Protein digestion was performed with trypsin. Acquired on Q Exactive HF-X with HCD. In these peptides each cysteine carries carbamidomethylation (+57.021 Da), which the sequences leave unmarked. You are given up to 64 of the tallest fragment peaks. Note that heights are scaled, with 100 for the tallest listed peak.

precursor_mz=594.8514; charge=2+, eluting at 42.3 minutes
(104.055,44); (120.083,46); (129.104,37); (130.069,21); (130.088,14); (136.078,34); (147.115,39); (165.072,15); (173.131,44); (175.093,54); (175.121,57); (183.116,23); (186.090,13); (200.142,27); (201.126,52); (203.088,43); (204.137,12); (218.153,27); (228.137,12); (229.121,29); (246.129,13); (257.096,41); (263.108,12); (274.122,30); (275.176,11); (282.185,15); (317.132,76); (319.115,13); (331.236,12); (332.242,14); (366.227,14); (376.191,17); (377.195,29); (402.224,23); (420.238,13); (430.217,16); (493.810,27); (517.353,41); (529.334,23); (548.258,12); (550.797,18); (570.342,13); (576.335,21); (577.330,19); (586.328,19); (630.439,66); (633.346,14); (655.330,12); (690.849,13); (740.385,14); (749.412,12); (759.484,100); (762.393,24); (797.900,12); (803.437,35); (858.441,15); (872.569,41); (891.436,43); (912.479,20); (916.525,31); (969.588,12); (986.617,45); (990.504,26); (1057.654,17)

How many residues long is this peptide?
10 amino acid residues.

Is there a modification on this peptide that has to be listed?
None to report.

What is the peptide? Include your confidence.
MANLEITLKR
Confidence in the match: 99%

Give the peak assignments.
y1 = 175.121; y4 = 517.353; y5 = 630.439; y6 = 759.484; y7 = 872.569; y8 = 986.617; y8^2 = 493.810; y9 = 1057.654; y9^2 = 529.334; b2 = 203.088; b3 = 317.132; b4 = 430.217; y8-NH3 = 969.588; a2 = 175.093; a4 = 402.224; Imm-M = 104.055
Looks chimeric with: VTVEEVNAAMK (2+, m/z 595.82): y1 = 147.115; b2 = 201.126; y6 = 633.346; y7 = 762.393; y8 = 891.436; y9 = 990.504